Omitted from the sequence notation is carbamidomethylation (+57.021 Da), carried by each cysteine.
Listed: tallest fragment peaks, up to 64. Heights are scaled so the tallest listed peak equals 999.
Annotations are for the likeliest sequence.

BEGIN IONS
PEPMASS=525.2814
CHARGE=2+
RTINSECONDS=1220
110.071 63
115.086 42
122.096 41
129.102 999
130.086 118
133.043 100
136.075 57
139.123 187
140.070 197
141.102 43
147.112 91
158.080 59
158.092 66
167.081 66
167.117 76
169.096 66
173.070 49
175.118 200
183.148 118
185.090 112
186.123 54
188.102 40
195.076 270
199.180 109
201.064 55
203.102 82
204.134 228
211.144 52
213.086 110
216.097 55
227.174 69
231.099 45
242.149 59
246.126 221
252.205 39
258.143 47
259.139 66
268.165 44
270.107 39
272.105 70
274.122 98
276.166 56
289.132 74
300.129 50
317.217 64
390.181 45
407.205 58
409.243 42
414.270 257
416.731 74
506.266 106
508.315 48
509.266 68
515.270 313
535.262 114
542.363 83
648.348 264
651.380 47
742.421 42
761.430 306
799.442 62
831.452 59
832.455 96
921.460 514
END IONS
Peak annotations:
- 133.043: Imm-C(cam)
- 158.092: y1-NH3
- 175.118: y1
- 259.139: y2-NH3
- 272.105: b2-NH3
- 276.166: y2
- 289.132: b2
- 390.181: y3-NH3
- 407.205: y3
- 535.262: y4
- 648.348: y5
- 761.430: y6
- 921.460: y7
Leading candidate: KCILQMTR
How sure: 99%
Molecular formula: C43H80N14O12S2
Theoretical neutral mass: 1048.5522 Da
Matched intensity: 26%
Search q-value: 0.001
Protein: Histone acetyltransferase KAT2A (KAT2A, Q92830)
Residues: 207-214
Organism: Homo sapiens
Residues whose order the peaks leave open: none

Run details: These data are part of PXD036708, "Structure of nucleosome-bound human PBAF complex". The biological source of the sample is Homo sapiens. Recorded for this sample: strain: Expi293F; material: purified recombinant PBAF complex bound to acetylated nucleosome; treatment: DSS cross-linking with ADP-BeF3. Proteolysis was carried out with trypsin. Acquisition: HCD on Q Exactive.